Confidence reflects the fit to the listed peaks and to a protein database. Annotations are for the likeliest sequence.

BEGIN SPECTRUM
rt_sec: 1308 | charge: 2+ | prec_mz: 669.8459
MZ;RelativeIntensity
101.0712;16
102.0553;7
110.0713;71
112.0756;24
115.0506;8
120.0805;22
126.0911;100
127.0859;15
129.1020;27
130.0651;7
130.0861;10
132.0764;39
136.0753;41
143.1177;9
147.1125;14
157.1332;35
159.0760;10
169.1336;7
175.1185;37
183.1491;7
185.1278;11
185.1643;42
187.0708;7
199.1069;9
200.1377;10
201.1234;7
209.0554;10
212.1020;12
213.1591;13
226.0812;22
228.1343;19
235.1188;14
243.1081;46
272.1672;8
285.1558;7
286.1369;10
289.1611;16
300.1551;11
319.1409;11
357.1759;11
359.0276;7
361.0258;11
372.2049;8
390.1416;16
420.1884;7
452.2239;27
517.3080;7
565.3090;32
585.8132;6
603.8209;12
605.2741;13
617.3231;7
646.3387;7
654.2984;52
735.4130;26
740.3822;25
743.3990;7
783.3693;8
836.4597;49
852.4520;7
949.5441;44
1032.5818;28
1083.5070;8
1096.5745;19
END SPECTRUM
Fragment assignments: y1 +R = 175.1185, y2 +N = 289.1611, y3 +Y = 452.2239, y4 +L = 565.3090, y5 +K(+42.01) = 735.4130, y6 +T = 836.4597, y7 +L = 949.5441, y8 +M(+15.99) = 1096.5745, b2 +NQ = 243.1081, b3 +M(+15.99) = 390.1416, y8-64 = 1032.5818, y9-18^2+ = 603.8209, b2-17 = 226.0812, imm(Q) = 101.0712, imm(K(ac)-17) = 126.0911, imm(Y) = 136.0753, imm(K(ac)) = 143.1177
Proposed sequence: NQM(+15.99)LTK(+42.01)LYNR
How sure: 0.99
Mods: oxidation on M3 and acetylation on K6 | Elemental formula: C57H95N17O18S | Theoretical neutral mass: 1337.6762 Da | Matched intensity: 44% | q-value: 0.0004 | Protein: Adenylosuccinate synthetase (purA, Q9X8P6) | Species: Streptomyces coelicolor | Neutral mass: 1337.677 Da | Residues whose order the peaks leave open: N1-Q2

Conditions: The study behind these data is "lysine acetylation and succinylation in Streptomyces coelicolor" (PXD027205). Biological source: Streptomyces coelicolor. Conditions of this sample: strain: M145; material: mycelium cells; medium: TSB with 50 mM glucose; time: log phase, 2 days. The protease used was trypsin. Peptides were fragmented with HCD and the spectra were recorded on Q Exactive HF-X.